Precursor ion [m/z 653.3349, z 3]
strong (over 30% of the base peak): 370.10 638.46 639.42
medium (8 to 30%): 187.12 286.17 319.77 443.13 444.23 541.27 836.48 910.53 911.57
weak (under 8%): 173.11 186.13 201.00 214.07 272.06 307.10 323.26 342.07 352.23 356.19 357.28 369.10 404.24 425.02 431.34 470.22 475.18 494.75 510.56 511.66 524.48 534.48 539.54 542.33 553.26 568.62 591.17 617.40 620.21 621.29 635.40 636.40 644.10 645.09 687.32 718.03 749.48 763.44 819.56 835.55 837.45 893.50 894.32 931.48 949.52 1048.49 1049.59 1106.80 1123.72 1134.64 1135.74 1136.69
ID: ADVTTM(ox)SINVGSQPPPVTK
Probability: 0.99
Elemental formula: C83H140N22O30S; Calculated mass: 1956.9826 Da; Precursor mass error: +0.1 ppm; Share of listed intensity explained: 44%; Bonds covered: 8 of 18; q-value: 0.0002; Taxon: Ruminiclostridium cellulolyticum; Residues the ladder does not order: A1-D2, T4-M6, S7-I8, G11-Q13, P15-K19
Matched peaks: 541.27 y5+; 638.46 y6+; 319.77 y6++; 910.53 y9+; 1123.72 y11+; 187.12 b2+; 286.17 b3+; 635.40 b6+; 949.52 b9+; 1048.49 b10+; 836.48 y8-NH3+; 470.22 b5-H2O+; 931.48 b9-H2O+; 542.33 y5+ 13C; 639.42 y6+ 13C; 837.45 y8-NH3+ 13C

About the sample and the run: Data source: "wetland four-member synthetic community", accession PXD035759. The sample: organism: Ruminiclostridium cellulolyticum + Desulfovibrio vulgaris + Methanospirillum hungatei + Methanosaeta concilii; strain: H10 + Hildenborough + JF-1 + GP6; material: cells (quad-culture cell pellet); medium: modified VM medium with 10 g/L cellulose. The proteins had been digested by trypsin. Spectra from LTQ Orbitrap Elite, fragmentation method HCD. MS2 resolution: low (0.5 m/z tolerance).